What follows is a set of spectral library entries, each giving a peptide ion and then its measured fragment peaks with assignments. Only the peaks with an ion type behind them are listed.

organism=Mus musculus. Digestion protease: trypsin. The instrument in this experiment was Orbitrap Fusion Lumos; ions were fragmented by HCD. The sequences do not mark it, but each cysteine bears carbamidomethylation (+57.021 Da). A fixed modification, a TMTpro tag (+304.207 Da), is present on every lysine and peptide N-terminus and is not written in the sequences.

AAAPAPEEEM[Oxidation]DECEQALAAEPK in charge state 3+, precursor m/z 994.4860
    227.102/3% = int PE
    290.081/4% = int EC
    305.214/8% = whole tag
    348.257/5% = a1
    356.144/3% = int PEE
    376.252/18% = b1
    418.138/6% = int CEQ
    447.290/24% = b2
    451.321/15% = y1
    485.188/3% = int PEEE
    518.326/61% = b3
    548.373/100% = y2
    615.377/6% = b4
    658.419/4% = a5
    659.405/11% = y3-H2O
    677.416/10% = y3
    686.416/60% = b5
    747.247/5% = int PEEEM[Oxidation]D
    748.451/15% = y4
    819.489/12% = y5
    912.511/9% = b7
    932.572/6% = y6
    1003.612/4% = y7
    1041.548/6% = b8
    1170.594/6% = b9
Reliability: secure, 99%